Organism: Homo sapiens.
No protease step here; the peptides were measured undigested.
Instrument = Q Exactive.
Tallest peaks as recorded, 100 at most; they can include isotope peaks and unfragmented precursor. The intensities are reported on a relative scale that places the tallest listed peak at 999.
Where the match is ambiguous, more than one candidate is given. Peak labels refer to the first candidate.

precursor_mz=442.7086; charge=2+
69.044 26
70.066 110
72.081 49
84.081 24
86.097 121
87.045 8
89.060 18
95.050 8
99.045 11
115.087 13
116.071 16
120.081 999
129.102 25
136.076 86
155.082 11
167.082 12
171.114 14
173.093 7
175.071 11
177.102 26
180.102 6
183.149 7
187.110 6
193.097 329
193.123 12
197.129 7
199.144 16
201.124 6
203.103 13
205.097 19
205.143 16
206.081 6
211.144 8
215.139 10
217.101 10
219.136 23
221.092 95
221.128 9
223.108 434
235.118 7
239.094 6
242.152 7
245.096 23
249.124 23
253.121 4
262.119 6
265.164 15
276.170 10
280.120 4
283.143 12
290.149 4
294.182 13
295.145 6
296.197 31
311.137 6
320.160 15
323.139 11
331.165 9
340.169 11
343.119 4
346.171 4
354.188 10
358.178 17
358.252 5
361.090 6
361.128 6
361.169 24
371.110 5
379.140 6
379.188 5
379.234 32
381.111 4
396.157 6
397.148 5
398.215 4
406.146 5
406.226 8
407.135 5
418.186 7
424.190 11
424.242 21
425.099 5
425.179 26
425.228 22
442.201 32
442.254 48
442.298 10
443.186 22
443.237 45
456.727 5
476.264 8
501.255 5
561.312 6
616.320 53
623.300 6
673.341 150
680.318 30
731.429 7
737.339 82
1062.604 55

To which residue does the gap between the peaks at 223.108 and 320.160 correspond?
That is a gap of 97.052, so it matches proline (P) (residue mass 97.053).

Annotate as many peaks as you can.
223.11 [y2 +GF]; 320.16 [y3 +P]; 476.26 [y4 +R]; 623.30 [y5 +M(ox)]; 680.32 [y6 +G]; 737.34 [y7 +G]; 205.10 [b2 +FG]; 262.12 [b3 +G]; 616.32 [y6-CH4SO]; 673.34 [y7-CH4SO]; 501.26 [b5-CH4SO]; 177.10 [a2]; 155.08 [internal-PG]; 418.19 [internal-GGM(ox)R]; 70.07 [P immonium]; 120.08 [F immonium]

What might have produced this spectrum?
FGGM(ox)RPGF (confidence 0.85)

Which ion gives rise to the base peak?
mz=120.081; ion=F immonium; description=the immonium ion of phenylalanine

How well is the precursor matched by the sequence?
The calculated m/z equals 442.7078; accordingly, the error equals +1.8 ppm.

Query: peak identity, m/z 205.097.
Identity of m/z 205.097: b2 - the first 2 residues (FG), charge 1+.

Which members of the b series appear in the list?
b2 and b3.